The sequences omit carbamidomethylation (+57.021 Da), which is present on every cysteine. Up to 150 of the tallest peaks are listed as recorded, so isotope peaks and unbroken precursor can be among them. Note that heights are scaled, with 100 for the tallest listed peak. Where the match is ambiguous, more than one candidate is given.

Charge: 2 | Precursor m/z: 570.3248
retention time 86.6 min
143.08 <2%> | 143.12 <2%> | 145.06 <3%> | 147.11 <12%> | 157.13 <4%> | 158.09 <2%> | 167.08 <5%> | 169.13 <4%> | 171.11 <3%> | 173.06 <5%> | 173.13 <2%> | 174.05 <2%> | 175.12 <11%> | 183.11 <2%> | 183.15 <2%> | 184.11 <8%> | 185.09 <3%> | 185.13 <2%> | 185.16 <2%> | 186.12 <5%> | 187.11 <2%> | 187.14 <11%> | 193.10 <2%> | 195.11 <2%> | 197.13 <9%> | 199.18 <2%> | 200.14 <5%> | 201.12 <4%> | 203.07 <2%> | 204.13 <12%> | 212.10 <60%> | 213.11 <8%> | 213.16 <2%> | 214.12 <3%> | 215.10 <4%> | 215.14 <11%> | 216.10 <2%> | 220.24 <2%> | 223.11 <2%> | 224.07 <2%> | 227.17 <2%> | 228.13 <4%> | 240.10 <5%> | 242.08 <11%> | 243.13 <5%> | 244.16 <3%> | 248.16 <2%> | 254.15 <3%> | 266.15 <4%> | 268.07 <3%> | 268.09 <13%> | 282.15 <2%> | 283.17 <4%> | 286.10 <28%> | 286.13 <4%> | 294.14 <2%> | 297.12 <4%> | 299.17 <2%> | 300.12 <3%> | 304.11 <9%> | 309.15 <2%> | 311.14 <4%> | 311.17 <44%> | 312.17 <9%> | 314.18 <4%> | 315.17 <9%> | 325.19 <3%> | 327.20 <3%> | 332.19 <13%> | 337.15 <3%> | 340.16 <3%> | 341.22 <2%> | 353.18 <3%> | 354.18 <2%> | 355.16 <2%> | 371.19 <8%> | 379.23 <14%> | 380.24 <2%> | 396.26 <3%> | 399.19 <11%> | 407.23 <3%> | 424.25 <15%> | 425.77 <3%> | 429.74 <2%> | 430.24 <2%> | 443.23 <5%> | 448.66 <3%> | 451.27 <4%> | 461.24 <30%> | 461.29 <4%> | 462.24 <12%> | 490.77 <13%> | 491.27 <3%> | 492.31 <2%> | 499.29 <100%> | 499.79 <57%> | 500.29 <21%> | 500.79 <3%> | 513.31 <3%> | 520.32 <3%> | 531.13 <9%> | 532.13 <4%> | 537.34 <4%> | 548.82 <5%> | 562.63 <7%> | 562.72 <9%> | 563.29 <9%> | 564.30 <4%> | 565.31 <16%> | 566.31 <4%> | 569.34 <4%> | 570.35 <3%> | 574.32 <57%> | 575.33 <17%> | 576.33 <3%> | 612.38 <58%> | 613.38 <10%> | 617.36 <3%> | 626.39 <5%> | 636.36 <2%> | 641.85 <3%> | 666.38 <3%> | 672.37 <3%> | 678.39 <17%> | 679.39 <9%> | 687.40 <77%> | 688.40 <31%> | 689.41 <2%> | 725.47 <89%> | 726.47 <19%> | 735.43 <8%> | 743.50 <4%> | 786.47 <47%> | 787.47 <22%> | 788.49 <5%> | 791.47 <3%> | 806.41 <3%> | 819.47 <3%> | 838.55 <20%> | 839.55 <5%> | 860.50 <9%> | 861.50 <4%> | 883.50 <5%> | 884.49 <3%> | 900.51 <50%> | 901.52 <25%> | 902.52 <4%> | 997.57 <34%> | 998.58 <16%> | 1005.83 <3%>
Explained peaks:
y1+ 147.11
y2+ 204.13
y3+ 332.19
y4+ 461.24
y5+ 574.32
y6+ 687.40
y7+ 786.47
y8+ 900.51
y9+ 997.57
y9++ 499.29
b1+ 143.08
y2-H2O+ 186.12
y2-NH3+ 187.11
y3-H2O+ 314.18
y3-NH3+ 315.17
y4-H2O+ 443.23
y9-NH3++ 490.77
b3-NH3+ 337.15
internal PNV 311.17
internal NVL 327.20
internal LEQ-H2O 353.18
internal LEQ 371.19
internal PNVL 424.25
internal PNVLL 537.34
internal PNV 13C 312.17
y4+ 13C 462.24
y9-NH3++ 13C 491.27
y9++ 13C 499.79
y9++ 13C2 500.29
y5+ 13C 575.33
y5+ 13C2 576.33
y6+ 13C 688.40
y6+ 13C2 689.41
y7+ 13C 787.47
y8+ 13C 901.52
y8+ 13C2 902.52
y9+ 13C 998.58
Peptide candidates:
1. (carb)-VPNVLLEQGK (0.99)
Mods: carbamylation on the N-terminus | Formula: C50H86N14O16 | Cleavages seen: 9 of 9 | Protein: Citrate synthase, mitochondrial (CS, O75390) | Location: 384-393 | Protein's organism: Homo sapiens | Measured neutral mass: 1138.635 Da | Order not shown by the fragments: none

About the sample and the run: The analysed material came from Homo sapiens. Sample conditions: strain: NB4; material: cells; medium: RPMI-1640; method: label-free nanoLC-MS/MS, Q Exactive, Top10 HCD. The data were collected using HCD fragmentation.